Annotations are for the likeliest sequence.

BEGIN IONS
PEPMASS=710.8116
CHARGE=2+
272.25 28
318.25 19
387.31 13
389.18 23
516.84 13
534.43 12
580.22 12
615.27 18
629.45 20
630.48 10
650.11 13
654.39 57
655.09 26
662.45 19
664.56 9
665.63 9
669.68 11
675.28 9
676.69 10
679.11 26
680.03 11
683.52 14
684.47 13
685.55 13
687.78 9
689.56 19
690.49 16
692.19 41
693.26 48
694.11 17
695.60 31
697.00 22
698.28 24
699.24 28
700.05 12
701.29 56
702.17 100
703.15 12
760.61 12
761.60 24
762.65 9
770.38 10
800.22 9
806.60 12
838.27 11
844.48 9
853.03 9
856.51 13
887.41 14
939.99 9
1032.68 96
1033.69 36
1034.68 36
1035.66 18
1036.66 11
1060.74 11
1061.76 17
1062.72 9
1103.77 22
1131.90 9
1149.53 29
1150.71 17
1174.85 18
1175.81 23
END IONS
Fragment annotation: y2+ at 272.25, b3+ at 318.25, y3+ at 387.31, b4+ at 389.18, y9++ at 516.84, y4+ at 534.43, b6+ at 615.27, y12++ or b7-H2O+ at 654.39, y5+ at 662.45, prec-H2O++ at 702.17, y7+ at 806.60, b9+ at 887.41, y9+ at 1032.68, y9+ isotope at 1033.69, b10+ at 1034.68, b10+ isotope at 1035.66, y10+ at 1103.77, b11+ at 1149.53, b11+ isotope at 1150.71
Peptide: (ac)-AGM(ox)APEGSQFDPR
Chance of being right: 0.99
Lower-ranked matches: -
Modified residues: acetylation on the N-terminus and oxidation on M3; Formula: C59H89N17O22S; Explained intensity: 44%; Bonds covered: 7 of 12; Observed mass: 1419.609 Da; Order not shown by the fragments: A1-M3, P5-E6, G7-S8, P12-R13

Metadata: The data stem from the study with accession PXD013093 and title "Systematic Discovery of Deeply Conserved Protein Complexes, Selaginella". Sample species: Selaginella moellendorffii. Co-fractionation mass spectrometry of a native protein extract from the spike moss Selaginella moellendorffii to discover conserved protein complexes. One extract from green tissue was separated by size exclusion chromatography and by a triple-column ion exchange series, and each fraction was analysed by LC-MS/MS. Experimental condition: run type: fraction series; material: green tissue; extract: native protein extract, size exclusion chromatography; fraction: SEC fraction 04. The protein sample was treated with trypsin for digestion. Instrument of acquisition: Orbitrap Fusion Lumos. Fragment tolerance: 0.5 m/z.